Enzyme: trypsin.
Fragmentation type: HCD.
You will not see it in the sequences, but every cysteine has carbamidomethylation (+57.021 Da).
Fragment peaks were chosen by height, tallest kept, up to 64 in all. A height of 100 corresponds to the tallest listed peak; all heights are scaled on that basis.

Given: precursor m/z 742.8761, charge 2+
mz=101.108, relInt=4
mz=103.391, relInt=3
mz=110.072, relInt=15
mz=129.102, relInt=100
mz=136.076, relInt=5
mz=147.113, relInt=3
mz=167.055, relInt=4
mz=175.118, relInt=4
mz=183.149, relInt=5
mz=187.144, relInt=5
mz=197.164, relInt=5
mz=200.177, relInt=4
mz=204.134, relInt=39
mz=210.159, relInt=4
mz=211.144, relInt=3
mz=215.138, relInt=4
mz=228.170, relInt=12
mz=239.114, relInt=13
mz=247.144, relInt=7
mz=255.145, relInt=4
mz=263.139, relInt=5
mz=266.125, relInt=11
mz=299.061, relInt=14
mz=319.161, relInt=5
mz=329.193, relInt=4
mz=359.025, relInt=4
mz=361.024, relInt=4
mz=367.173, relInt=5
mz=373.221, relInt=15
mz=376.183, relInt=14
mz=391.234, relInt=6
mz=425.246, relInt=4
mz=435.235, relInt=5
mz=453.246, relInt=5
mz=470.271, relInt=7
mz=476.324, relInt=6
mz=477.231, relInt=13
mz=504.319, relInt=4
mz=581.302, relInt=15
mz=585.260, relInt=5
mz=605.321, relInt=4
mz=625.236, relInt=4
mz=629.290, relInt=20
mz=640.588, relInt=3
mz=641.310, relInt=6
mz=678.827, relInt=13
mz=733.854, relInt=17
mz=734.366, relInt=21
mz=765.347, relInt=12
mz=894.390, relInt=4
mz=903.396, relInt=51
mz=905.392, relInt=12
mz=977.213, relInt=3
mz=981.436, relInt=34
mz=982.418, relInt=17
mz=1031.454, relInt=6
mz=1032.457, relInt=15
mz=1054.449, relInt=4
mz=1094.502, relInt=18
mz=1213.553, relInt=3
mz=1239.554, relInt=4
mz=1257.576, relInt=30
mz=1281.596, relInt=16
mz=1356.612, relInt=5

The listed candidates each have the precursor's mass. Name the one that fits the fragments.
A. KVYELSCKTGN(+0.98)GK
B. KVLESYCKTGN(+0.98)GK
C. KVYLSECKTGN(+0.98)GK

Best fit: C

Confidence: 0.99
Interpreted peaks:
m/z 101.108: a1
m/z 129.102: y1-H2O
m/z 136.076: Imm-Y
m/z 147.113: y1
m/z 200.177: a2
m/z 204.134: y2
m/z 210.159: b2-H2O
m/z 211.144: b2-NH3
m/z 228.170: b2
m/z 263.139: int VY
m/z 319.161: y3
m/z 373.221: b3-H2O
m/z 376.183: y4
m/z 391.234: b3
m/z 476.324: a4
m/z 477.231: y5
m/z 504.319: b4
m/z 605.321: y6
m/z 629.290: y11(2+)
m/z 641.310: b11(2+)
m/z 678.827: y12(2+)
m/z 734.366: precursor-NH3(2+)
m/z 765.347: y7
m/z 894.390: y8
m/z 981.436: y9
m/z 1094.502: y10
m/z 1239.554: y11-H2O
m/z 1257.576: y11
m/z 1281.596: b11